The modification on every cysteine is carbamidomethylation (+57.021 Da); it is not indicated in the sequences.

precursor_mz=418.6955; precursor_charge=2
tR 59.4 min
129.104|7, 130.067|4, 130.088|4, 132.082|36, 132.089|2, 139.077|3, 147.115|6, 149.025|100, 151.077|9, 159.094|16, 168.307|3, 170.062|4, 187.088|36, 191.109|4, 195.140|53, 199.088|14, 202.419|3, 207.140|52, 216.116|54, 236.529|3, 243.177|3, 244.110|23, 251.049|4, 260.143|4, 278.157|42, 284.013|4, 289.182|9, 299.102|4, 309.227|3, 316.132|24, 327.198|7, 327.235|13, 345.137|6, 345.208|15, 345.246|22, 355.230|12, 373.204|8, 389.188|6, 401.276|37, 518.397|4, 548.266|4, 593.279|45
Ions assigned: 129.104 y1-H2O | 130.088 y1-NH3 | 147.115 y1 | 159.094 imm(W) | 216.116 a2 | 244.110 b2 | 260.143 y2-H2O | 278.157 y2 | 389.188 y3-H2O | 593.279 y4
Possible peptides:
* GWWEMK - uncertain
Precursor neutral mass: 835.376 Da

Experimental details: The sample derives from Homo sapiens. Enzyme: trypsin. The technique used to fragment the peptides was HCD.